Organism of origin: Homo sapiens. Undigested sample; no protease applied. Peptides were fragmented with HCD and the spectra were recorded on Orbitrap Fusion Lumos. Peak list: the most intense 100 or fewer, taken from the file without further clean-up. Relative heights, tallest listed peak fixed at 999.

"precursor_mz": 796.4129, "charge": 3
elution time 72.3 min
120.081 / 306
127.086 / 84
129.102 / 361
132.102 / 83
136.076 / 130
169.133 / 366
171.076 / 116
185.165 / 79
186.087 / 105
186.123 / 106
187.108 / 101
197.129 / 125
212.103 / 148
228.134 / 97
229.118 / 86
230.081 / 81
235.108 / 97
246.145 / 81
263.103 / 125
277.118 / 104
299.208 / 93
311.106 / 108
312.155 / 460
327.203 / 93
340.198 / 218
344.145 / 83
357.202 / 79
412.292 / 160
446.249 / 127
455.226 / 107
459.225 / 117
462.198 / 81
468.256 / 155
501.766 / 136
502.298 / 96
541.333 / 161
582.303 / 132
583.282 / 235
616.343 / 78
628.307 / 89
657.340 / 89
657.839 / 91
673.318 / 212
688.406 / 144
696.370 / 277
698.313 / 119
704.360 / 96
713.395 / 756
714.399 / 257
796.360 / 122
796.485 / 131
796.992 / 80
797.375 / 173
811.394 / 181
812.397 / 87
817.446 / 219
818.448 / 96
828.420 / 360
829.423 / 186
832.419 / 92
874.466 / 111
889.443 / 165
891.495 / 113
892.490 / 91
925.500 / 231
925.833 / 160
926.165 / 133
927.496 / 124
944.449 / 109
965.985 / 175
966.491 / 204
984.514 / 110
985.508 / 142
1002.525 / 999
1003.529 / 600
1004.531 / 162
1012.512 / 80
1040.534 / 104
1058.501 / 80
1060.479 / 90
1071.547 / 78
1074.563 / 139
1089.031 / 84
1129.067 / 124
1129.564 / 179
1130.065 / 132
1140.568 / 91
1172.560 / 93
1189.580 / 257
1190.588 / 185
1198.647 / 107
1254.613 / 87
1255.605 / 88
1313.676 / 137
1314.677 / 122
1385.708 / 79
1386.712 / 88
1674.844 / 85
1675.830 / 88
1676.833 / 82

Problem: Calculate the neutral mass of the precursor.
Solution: First m/z − 1.00728, then × 3: 2386.217 Da.

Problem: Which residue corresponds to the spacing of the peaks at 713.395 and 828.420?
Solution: It works out to 115.025, which fits aspartate (D) (residue mass 115.027).

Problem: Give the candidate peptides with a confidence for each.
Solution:
- LGKIEFEGQPVDFVDPNKQNL (very strong, 99%)

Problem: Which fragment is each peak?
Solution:
immonium F	120.081
y_1	132.102
internal PV-CO	169.133
internal GQ	186.087
internal GK	186.123
internal PV	197.129
internal PN	212.103
y_2-H2O	228.134
y_2-NH3	229.118
internal DF-CO	235.108
y_2	246.145
internal DF	263.103
internal EF	277.118
b_3	299.208
internal PVD	312.155
internal PNK	340.198
y_6++	357.202
b_4	412.292
internal DPNK	455.226
internal PVDF	459.225
internal FEGQ	462.198
internal PNKQ	468.256
b_9++	501.766
y_4	502.298
b_5	541.333
internal PNKQN	582.303
y_5	616.343
b_12++	657.340
b_12++ M+1	657.839
internal PVDFVD	673.318
b_6	688.406
y_6-NH3	696.370
y_6	713.395
y_6 M+1	714.399
y_7-NH3	811.394
y_7-NH3 M+1	812.397
b_7	817.446
b_7 M+1	818.448
y_7	828.420
y_7 M+1	829.423
b_8	874.466
y_8	927.496
b_9-H2O	984.514
b_9-NH3	985.508
b_9	1002.525
b_9 M+1	1003.529
b_9 M+2	1004.531
b_19++	1071.547
y_9	1074.563
y_20-NH3++	1129.067
y_20-NH3++ M+1	1129.564
y_20-NH3++ M+2	1130.065
y_10-NH3	1172.560
y_10	1189.580
y_10 M+1	1190.588
b_11	1198.647
b_12	1313.676
b_12 M+1	1314.677
y_12	1385.708
y_12 M+1	1386.712
b_15	1674.844

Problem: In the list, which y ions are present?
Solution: y1, y2, y4, y5, y6, y7, y8, y9, y10 and y12.